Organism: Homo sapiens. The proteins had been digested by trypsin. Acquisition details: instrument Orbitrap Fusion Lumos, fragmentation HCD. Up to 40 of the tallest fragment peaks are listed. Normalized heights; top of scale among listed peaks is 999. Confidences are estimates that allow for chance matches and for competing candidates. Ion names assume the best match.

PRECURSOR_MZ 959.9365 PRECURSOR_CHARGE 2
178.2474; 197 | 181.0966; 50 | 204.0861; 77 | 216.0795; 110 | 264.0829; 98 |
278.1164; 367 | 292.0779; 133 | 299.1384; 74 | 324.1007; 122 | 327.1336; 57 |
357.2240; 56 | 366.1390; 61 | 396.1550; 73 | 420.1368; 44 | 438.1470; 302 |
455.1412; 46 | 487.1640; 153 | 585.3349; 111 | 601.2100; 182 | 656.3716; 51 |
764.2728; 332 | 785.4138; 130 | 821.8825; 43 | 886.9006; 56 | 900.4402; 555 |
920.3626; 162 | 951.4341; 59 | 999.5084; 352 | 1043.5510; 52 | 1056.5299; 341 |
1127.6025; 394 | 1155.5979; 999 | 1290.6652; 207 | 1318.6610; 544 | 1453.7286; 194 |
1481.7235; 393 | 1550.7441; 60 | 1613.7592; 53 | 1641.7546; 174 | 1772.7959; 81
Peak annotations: internal-C[+57.0215]M-CO = 264.08, y2 = 278.12, internal-C[+57.0215]M = 292.08, internal-YY-CO = 299.14, internal-YC[+57.0215] = 324.10, internal-YY = 327.13, b3 = 357.22, y3-H2O = 420.14, y3 = 438.15, internal-YC[+57.0215]M = 455.14, internal-YYC[+57.0215] = 487.16, b5 = 585.33, y4 = 601.21, b6 = 656.37, y5 = 764.27, b7 = 785.41, b15++ = 886.90, b8 = 900.44, y7 = 920.36, b9 = 999.51, b10 = 1056.53, a11 = 1127.60, b11 = 1155.60, a12 = 1290.67, b12 = 1318.66, a13 = 1453.73, b13 = 1481.72, a14 = 1613.76, b14 = 1641.75, b15 = 1772.80
Top candidate: ISRVEAEDVGVYYC[+57.0215]MQ
Estimated confidence: very strong
Modifications: carbamidomethylation on C14 | Formula: C82H127N21O28S2 | Monoisotopic mass: 1917.8601 Da | Explained intensity: 90% | Bond coverage: 12 of 15 | Peptide ends: one end was not made by the enzyme | Stretches of unproven order: I1-R3, V4-E5